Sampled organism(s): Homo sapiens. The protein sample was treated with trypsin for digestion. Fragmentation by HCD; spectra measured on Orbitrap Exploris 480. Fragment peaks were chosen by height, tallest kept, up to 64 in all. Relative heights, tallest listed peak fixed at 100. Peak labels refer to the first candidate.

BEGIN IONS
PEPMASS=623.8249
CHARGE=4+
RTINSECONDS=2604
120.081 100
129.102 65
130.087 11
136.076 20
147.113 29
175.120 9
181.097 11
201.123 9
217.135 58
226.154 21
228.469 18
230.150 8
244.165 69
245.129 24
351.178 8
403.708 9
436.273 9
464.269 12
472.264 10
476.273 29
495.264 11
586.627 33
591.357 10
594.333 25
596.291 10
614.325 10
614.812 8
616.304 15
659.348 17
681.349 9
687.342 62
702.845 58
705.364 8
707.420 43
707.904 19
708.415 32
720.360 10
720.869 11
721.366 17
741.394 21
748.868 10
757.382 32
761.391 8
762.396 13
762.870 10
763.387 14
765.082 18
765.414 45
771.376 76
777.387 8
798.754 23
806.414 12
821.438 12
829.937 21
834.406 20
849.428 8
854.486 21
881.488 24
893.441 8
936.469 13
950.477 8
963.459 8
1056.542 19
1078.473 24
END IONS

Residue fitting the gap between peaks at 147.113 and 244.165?
The difference is 97.052, which corresponds to proline (P), residue mass 97.053.

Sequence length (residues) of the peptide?
22 residues.

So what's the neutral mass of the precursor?
2491.270 Da [(m/z − 1.00728) × 4].

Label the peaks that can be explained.
- 147.113: y1 +K
- 244.165: y2 +P
- 495.264: y4 +NH
- 594.333: y5 +V
- 707.420: y6 +I
- 854.486: y7 +F
- 476.273: y8^2 +P
- 707.904: y12^2
- 765.414: y13^2 +D
- 829.937: y14^2 +E
- 201.123: b2 +VT
- 616.304: b6
- 687.342: b7 +A
- 834.406: b8 +F
- 963.459: b9 +E
- 1078.473: b10 +D
- 702.845: b13^2 +GLR
- 771.376: b14^2 +H
- 893.441: b16^2 +PF
- 1056.542: b19^2 +IVN
- 129.102: y1-H2O
- 130.087: y1-NH3
- 226.154: y2-H2O
- 821.438: y14-NH3^2
- 762.870: b14-NH3^2
- 659.348: a7
- 806.414: a8
- 217.135: int. PF-CO
- 245.129: int. PF
- 351.178: int. VNH
- 464.269: int. GLRH
- 120.081: imm F

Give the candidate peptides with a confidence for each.
VTRDGSAFEDGLRHPFIVNHPK, 99%

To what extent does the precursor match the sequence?
Expected m/z 623.8253; deviation -0.6 ppm.

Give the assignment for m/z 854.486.
Ion: y7. m/z: 854.486. Corresponds to the last 7 residues (FIVNHPK), charge 1+.

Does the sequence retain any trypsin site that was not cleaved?
Yes; the enzyme missed 2, after R3 and R13.